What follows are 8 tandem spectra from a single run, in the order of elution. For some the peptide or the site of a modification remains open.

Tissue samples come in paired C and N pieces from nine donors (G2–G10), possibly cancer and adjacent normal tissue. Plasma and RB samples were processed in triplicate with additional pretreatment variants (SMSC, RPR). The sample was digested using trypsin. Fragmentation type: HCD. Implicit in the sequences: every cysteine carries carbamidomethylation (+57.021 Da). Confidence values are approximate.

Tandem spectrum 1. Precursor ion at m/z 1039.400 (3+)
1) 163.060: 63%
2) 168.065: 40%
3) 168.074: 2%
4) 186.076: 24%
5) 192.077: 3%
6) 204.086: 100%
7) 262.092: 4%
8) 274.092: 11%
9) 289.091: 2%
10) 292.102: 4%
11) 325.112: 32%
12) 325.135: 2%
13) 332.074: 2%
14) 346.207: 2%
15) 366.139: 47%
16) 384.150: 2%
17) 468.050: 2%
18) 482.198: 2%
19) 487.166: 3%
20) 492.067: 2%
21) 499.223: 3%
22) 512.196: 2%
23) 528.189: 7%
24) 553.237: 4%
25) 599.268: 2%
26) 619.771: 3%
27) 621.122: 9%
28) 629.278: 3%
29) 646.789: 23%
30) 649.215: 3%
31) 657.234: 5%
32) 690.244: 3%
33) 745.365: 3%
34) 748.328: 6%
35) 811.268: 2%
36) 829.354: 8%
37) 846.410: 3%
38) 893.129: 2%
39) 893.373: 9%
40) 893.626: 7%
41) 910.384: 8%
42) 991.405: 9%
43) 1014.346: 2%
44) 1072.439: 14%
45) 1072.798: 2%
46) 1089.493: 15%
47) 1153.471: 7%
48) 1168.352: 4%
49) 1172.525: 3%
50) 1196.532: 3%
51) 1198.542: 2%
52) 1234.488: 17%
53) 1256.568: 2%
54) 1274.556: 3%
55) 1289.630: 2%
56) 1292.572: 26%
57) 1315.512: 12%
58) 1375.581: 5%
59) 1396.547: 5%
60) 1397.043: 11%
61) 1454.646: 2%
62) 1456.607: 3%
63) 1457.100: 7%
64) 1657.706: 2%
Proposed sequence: NETHFDAGAK, glycosylated (about 2027 Da of glycan, composition uncertain)
Est. probability: 90%
Labelled peaks: y4 (346.207) | y7 (745.365) | y8 (846.410) | b4 (482.198) | b5 (629.278) | HexNAc-2H2O oxonium (168.065) | HexNAc-H2O oxonium (186.076) | HexNAc oxonium (204.086) | HexHexNAc oxonium (366.139) | Y2+++ (499.223) | Hex2HexNAc oxonium (528.189) | Y3+++ (553.237) | Y1++ (646.789) | Y2++ (748.328) | Y3++ (829.354) | Y4++ (910.384) | Y5++ (991.405) | Y0 (1089.493) | Y1 (1292.572) | Y3 (1657.706)

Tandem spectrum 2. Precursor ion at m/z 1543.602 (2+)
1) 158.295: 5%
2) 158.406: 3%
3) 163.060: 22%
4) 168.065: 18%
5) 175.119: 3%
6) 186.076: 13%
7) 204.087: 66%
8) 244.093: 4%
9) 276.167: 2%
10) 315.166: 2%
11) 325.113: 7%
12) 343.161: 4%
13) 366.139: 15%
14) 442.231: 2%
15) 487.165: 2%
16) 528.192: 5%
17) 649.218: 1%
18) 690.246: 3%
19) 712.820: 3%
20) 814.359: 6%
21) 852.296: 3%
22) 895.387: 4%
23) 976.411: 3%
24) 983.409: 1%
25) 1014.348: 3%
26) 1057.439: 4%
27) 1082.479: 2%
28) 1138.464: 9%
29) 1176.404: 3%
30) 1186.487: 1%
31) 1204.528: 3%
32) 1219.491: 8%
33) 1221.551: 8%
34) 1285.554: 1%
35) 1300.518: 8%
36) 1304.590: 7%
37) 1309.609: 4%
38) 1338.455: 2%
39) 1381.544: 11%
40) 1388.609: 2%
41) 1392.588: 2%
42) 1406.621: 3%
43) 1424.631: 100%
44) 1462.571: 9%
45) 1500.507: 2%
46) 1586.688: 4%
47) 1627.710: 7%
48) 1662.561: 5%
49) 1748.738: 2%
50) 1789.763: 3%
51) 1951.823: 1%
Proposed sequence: DAGVVCTN[Glycan:HexNAc2Hex9]ETR
Est. probability: 90%
Modifications: an N-glycan of composition HexNAc2Hex9 on N8
Share of listed intensity explained: 66%
Residues the ladder does not order: D1-G3, C6-E9
Labelled peaks: y1 (175.119) | y2 (276.167) | b3 (244.093) | b4 (343.161) | b5 (442.231) | a4 (315.166) | HexNAc-2H2O oxonium (168.065) | HexNAc-H2O oxonium (186.076) | HexNAc oxonium (204.087) | HexHexNAc oxonium (366.139) | Hex2HexNAc oxonium (528.192) | Y1++ (712.820) | Y2++ (814.359) | Y3++ (895.387) | Y4++ (976.411) | Y5++ (1057.439) | Y0 (1221.551) | Y1 (1424.631) | Y2 (1627.710) | Y3 (1789.763) | Y4 (1951.823)

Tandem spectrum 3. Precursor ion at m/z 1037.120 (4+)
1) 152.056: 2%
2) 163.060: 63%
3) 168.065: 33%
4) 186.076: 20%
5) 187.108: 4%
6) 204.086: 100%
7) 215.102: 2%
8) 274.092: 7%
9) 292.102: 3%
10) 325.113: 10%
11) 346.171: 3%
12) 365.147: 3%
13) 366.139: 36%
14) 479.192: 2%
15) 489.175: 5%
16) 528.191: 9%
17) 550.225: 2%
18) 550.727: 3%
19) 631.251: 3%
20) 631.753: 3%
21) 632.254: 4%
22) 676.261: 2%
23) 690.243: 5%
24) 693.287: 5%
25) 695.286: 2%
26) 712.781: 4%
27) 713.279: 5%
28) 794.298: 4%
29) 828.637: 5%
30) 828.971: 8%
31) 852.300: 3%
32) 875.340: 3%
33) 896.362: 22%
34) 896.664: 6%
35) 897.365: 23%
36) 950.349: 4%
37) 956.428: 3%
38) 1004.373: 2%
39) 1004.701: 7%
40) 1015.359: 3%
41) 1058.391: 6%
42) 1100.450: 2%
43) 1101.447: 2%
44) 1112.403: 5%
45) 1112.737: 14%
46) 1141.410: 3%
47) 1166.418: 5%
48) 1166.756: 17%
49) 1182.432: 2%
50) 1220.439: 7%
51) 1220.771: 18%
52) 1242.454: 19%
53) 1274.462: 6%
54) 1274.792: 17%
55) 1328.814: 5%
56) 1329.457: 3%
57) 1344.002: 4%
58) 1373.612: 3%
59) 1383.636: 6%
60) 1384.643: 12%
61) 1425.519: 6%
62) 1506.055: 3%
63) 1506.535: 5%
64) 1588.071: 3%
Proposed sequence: unknown

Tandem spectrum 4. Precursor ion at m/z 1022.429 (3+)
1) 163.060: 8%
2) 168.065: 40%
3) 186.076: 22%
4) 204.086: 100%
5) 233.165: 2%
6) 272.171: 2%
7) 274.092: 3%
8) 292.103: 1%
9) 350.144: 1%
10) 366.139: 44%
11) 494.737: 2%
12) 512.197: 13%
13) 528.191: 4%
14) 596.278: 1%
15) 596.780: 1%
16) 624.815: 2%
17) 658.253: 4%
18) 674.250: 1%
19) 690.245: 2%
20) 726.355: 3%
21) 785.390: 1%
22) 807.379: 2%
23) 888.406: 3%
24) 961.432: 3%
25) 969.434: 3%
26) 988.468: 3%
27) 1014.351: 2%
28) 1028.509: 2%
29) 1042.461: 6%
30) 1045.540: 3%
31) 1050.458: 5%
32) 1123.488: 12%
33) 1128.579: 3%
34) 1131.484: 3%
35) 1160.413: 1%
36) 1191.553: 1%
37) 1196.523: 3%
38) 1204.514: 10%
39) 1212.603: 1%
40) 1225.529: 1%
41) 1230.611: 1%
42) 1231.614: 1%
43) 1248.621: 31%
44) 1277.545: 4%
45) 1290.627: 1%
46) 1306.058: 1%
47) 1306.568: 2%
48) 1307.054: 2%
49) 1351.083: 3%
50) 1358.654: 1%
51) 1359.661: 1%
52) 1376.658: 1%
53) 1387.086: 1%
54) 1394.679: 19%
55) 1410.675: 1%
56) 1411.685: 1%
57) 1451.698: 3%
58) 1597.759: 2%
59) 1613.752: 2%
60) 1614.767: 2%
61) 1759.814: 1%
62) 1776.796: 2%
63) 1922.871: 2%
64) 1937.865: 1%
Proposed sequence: FLPSN[Glycan:HexNAc3Hex6Fuc1NeuAc1]GSAPR with an M+1 precursor
Est. probability: 90%
Modifications: an N-glycan of composition HexNAc3Hex6Fuc1NeuAc1 on N5
Share of listed intensity explained: 74%
Residues the ladder does not order: F1-L2, P3-A8, P9-R10
Labelled peaks: y2 (272.171) | y8 (785.390) | a2 (233.165) | HexNAc-2H2O oxonium (168.065) | HexNAc-H2O oxonium (186.076) | HexNAc oxonium (204.086) | NeuAc-H2O oxonium (274.092) | NeuAc oxonium (292.103) | HexHexNAc oxonium (366.139) | HexHexNAcFuc oxonium (512.197) | Hex2HexNAc oxonium (528.191) | Y1++ (624.815) | Y2++ (726.355) | Y3++ (807.379) | Y4++ (888.406) | Y5++ (969.434) | Y0 (1045.540) | Y1 (1248.621) | Y1+Fuc (1394.679) | Y2 (1451.698) | Y2+Fuc (1597.759) | Y3 (1613.752) | Y5 (1937.865) | Y3 iso1 (1614.767)

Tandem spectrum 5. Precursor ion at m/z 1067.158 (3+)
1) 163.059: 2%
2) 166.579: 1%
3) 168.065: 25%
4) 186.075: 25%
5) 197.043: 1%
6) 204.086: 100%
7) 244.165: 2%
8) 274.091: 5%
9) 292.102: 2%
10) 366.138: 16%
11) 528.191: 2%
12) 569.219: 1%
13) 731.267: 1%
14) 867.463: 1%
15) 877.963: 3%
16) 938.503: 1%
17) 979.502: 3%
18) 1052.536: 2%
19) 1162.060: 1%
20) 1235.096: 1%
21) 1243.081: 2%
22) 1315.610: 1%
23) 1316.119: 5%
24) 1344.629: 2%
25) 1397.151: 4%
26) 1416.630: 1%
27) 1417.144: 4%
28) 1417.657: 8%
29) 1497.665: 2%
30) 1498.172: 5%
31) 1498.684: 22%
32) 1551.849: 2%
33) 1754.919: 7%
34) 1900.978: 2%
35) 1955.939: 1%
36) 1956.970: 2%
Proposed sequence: ANLTTLAGTHTNIPK carrying about 1648 Da of N-glycan of unsettled composition
Est. probability: 90%
Labelled peaks: y2 (244.165) | y8 (867.463) | y9 (938.503) | HexNAc-2H2O oxonium (168.065) | HexNAc-H2O oxonium (186.075) | HexNAc oxonium (204.086) | HexHexNAc oxonium (366.138) | Hex2HexNAc oxonium (528.191) | Y1++ (877.963) | Y2++ (979.502) | Y2+Fuc++ (1052.536) | Y0 (1551.849) | Y1 (1754.919) | Y1+Fuc (1900.978)

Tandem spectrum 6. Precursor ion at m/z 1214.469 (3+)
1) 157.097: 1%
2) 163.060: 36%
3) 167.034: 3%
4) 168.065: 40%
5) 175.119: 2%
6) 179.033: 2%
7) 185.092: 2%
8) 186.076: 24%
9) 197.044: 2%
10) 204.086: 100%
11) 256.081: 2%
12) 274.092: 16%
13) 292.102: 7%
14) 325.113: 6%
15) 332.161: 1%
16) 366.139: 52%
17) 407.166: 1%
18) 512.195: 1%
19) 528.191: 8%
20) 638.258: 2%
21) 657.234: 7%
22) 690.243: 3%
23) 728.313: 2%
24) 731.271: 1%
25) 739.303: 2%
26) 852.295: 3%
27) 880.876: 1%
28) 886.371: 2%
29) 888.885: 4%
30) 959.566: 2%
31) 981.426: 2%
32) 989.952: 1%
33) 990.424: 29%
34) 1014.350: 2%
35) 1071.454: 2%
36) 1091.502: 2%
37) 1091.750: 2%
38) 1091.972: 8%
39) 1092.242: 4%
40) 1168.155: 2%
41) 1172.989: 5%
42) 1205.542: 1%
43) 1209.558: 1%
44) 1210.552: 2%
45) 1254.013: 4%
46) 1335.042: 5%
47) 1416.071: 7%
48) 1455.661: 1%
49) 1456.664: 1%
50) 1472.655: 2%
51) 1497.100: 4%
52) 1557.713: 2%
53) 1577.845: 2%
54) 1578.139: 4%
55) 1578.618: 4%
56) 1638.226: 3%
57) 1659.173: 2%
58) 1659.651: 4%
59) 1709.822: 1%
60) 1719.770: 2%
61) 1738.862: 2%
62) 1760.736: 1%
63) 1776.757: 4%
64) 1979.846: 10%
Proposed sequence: SPFTGTWNFTSCSER carrying about 1865 Da of N-glycan of unsettled composition
Est. probability: 90%
Labelled peaks: y1 (175.119) | y5 (638.258) | y6 (739.303) | y7 (886.371) | b2 (185.092) | b3 (332.161) | a2 (157.097) | HexNAc-2H2O oxonium (168.065) | HexNAc-H2O oxonium (186.076) | HexNAc oxonium (204.086) | HexHexNAc oxonium (366.139) | Hex2HexNAc oxonium (528.191) | Y2+++ (728.313) | Y0++ (888.885) | Y1++ (990.424) | Y2++ (1091.972) | Y3++ (1172.989) | Y4++ (1254.013) | Y5++ (1335.042) | Y0 (1776.757) | Y1 (1979.846)

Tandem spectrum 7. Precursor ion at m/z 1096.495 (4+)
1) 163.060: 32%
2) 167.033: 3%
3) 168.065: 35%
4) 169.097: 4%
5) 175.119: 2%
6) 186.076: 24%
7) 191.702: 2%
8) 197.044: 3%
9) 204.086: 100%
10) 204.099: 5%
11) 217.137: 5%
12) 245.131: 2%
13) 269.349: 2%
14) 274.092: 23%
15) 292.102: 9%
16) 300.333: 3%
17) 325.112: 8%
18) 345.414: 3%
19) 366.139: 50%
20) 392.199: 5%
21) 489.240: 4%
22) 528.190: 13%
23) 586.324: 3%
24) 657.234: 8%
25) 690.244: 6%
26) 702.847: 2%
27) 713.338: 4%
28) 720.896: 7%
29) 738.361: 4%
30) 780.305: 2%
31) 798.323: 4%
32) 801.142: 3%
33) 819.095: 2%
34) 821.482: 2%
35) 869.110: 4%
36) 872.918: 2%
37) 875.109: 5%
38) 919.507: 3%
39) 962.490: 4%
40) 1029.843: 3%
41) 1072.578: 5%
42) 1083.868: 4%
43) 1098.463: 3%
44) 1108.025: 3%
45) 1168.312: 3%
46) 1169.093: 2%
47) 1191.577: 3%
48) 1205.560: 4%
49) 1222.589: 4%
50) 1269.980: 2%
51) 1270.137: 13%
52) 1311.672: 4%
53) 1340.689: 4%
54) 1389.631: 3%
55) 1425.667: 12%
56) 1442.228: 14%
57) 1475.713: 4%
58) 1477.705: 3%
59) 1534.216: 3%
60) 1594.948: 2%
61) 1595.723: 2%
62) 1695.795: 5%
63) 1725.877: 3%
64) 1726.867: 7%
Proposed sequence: not identified

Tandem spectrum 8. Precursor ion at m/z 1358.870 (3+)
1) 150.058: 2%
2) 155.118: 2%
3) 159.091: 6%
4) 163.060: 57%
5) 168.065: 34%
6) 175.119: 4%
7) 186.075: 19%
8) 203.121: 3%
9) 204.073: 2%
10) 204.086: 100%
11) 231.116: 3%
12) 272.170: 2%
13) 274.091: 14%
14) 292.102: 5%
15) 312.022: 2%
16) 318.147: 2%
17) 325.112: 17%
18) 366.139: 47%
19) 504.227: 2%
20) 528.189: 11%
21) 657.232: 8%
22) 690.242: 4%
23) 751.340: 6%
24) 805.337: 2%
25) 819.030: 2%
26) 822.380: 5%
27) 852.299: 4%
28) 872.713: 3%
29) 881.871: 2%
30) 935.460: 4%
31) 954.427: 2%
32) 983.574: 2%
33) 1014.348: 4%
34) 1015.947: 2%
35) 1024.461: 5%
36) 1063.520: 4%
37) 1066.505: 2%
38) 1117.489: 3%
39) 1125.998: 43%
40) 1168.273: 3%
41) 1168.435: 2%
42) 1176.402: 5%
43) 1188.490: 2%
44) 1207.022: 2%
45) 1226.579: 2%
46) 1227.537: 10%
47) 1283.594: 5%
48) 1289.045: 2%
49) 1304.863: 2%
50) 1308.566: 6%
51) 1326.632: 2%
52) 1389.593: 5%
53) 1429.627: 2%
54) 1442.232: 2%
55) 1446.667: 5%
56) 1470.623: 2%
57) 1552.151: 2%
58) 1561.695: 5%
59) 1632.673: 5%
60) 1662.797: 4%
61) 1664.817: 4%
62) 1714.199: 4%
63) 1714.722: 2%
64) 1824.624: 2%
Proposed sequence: VMSWWDYGYQIAGM[Oxidation]ANR plus an N-glycan near 2011 Da; its composition is open
Est. probability: 90%
Labelled peaks: y1 (175.119) | b2 (231.116) | b3 (318.147) | b4 (504.227) | b6 (805.337) | b9 (1188.490) | b11 (1429.627) | a2 (203.121) | HexNAc-2H2O oxonium (168.065) | HexNAc-H2O oxonium (186.075) | HexNAc oxonium (204.086) | HexHexNAc oxonium (366.139) | Hex2HexNAc oxonium (528.189) | Y2+Fuc+++ (872.713) | Y1+Fuc++ (1207.022) | Y2+Fuc++ (1308.566) | W immonium (159.091)